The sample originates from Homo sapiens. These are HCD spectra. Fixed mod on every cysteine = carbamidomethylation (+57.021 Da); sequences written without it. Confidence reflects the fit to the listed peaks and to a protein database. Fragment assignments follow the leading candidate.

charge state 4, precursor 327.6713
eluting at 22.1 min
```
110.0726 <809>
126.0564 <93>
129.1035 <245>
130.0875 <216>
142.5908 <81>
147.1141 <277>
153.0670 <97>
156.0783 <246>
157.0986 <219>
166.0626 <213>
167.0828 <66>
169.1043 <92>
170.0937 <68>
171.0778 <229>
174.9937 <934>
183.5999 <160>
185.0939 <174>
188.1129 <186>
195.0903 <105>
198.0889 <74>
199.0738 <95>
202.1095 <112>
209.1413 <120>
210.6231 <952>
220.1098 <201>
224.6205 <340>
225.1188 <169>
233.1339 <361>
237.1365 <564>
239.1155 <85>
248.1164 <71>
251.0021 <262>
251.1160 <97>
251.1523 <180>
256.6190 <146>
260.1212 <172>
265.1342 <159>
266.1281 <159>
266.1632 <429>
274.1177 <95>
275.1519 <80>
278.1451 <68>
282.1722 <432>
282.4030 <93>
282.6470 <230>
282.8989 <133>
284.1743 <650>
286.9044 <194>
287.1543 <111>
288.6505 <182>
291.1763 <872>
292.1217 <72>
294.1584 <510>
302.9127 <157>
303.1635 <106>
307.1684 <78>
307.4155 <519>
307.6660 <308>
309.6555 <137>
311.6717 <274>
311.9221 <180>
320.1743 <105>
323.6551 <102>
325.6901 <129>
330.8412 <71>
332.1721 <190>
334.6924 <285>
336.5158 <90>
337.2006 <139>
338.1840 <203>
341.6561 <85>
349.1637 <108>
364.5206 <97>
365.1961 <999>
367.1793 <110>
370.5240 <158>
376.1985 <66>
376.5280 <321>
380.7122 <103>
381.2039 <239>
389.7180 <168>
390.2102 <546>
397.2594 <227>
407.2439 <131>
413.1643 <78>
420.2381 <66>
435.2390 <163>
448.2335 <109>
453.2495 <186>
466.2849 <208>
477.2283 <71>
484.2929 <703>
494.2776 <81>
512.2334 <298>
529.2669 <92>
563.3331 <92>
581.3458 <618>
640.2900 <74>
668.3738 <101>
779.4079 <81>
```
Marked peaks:
365.1961	b4
291.1763	y5^2
110.0726	immonium H
484.2929	y4
284.1743	y2
581.3458	y5
237.1365	b2
390.2102	y7-NH3^2
294.1584	b3
282.1722	y5-H2O^2
266.1632	a3
512.2334	b5
334.6924	y6^2
147.1141	y1
311.6717	parent-CH4SO^4
129.1035	y1-H2O
397.2594	y3
157.0986	SP-CO internal
130.0875	y1-NH3
466.2849	y4-H2O
338.1840	SLH internal
251.1523	LH internal
311.9221	parent-CH4SO^4 13C
185.0939	SP internal
389.7180	y7-H2O^2
435.2390	PSLH internal
266.1281	HGA internal
256.6190	b5^2
337.2006	a4
325.6901	y6-H2O^2
209.1413	a2
448.2335	b5-CH4SO
195.0903	HG internal
320.1743	SLH-H2O internal
668.3738	y6
563.3331	y5-H2O
142.5908	y2^2
779.4079	y7-NH3
413.1643	HGAM(+15.99) internal
640.2900	b6
167.0828	SP-H2O internal
Hits: {"VHGAM(+15.99)QSPSLHK": "almost certain, 99%"}
Mods: oxidation on M5; Formula: C55H90N18O17S; Calculated mass: 1306.6452 Da; Precursor error: +8.3 ppm; Explained intensity: 54%; Bonds covered: 10 of 11; Observed mass: 1306.656 Da